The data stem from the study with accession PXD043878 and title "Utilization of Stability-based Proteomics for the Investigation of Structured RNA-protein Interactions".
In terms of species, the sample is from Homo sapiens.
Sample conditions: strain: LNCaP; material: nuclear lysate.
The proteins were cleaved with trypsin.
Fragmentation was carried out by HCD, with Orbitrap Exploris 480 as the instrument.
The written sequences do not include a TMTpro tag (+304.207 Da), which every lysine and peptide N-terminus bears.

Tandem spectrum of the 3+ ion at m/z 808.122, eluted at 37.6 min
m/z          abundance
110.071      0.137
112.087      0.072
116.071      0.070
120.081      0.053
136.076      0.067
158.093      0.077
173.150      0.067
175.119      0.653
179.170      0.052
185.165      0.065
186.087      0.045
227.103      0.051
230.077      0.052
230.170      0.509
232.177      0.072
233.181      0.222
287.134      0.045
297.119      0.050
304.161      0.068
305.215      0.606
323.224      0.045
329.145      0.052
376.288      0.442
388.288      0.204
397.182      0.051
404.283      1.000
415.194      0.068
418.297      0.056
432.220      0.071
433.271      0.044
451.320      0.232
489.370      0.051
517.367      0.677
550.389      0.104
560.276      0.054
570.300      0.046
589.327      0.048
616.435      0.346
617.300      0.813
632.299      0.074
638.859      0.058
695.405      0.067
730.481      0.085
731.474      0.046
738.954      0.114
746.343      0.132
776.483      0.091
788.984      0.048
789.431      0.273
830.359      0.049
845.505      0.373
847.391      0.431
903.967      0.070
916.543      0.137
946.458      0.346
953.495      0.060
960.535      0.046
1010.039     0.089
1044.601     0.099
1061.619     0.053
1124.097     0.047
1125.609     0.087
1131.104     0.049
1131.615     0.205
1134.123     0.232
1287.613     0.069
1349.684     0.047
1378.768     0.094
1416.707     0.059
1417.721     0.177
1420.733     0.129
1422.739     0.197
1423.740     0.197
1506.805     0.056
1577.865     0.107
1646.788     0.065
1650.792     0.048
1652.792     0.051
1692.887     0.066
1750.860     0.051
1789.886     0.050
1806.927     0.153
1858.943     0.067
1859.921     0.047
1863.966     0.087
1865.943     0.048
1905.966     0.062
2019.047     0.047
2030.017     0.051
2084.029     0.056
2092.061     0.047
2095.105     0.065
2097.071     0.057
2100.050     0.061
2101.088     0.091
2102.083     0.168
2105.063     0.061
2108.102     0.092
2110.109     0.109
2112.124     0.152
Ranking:
1. VLVNDAQKVTEGQQER [0.99]
Mods: only the fixed ones
Share of listed intensity explained: 58%
Protein: Transcription intermediary factor 1-beta (TRIM28, Q13263)
Location: 312-327
Assigned peaks:
immonium R-NH3	112.087
y1-NH3+	158.093
y1+	175.119
internal GQ	186.087
internal ND	230.077
y2-NH3+	287.134
y2+	304.161
intact tag	305.215
internal VND	329.145
a1+	376.288
b1+	404.283
y3-NH3+	415.194
y3+	432.220
a2+	489.370
b2+	517.367
y4+	560.276
b3+	616.435
y5+	617.300
b4+	730.481
internal AQKV	731.474
b8++	738.954
y6+	746.343
y11++	789.431
y7-NH3+	830.359
b5+	845.505
y7+	847.391
y13++	903.967
b6+	916.543
y8+	946.458
y14++	953.495
y15++	1010.039
b7+	1044.601
y9+	1378.768
y11+	1577.865
y12+	1692.887
y13-NH3+	1789.886
y13+	1806.927